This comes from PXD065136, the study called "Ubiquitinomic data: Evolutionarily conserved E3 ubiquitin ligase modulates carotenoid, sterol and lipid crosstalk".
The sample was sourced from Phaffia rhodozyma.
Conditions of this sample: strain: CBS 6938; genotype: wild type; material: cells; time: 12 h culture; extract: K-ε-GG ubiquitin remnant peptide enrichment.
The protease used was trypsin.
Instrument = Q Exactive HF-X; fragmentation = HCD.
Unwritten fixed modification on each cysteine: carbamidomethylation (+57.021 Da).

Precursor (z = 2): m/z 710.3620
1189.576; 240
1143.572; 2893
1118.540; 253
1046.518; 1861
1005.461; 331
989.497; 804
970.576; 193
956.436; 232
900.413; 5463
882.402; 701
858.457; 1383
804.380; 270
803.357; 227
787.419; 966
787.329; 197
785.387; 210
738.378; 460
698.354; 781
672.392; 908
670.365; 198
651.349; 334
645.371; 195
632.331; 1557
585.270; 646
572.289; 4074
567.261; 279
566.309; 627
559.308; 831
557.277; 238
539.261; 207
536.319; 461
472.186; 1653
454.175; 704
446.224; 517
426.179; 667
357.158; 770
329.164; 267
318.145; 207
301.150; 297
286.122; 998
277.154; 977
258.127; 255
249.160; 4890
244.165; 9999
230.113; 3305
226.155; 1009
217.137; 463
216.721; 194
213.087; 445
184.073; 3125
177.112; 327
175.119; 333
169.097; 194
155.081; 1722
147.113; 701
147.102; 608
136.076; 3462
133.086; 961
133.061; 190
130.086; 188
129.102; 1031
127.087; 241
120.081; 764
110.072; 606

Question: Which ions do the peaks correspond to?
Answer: int. PG-CO at 127.087, y1-H2O at 129.102, y1-NH3 at 130.086, immonium Y at 136.076, y1 at 147.113, int. PG at 155.081, int. DP at 213.087, y2-H2O at 226.155, y2 at 244.165, a2 at 249.160, b2 at 277.154, int. PGM at 286.122, int. PGMA at 357.158, y4 at 446.224, int. PGMAD at 472.186, y5 at 559.308, y11^2 at 572.289, int. PGMADI at 585.270, y6 at 672.392, y7 at 787.419, y8 at 858.457, y9 at 989.497, y10 at 1046.518, y11 at 1143.572

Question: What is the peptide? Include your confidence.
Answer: YLPGMADILSDPK
Est. probability: 99%

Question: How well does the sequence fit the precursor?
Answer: Taking 710.3631 as the calculated m/z, the error equals -1.5 ppm.

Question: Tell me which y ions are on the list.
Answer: y1, y2, y4, y5, y6, y7, y8, y9, y10 and y11.

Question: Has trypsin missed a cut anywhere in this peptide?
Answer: Missed sites: 0.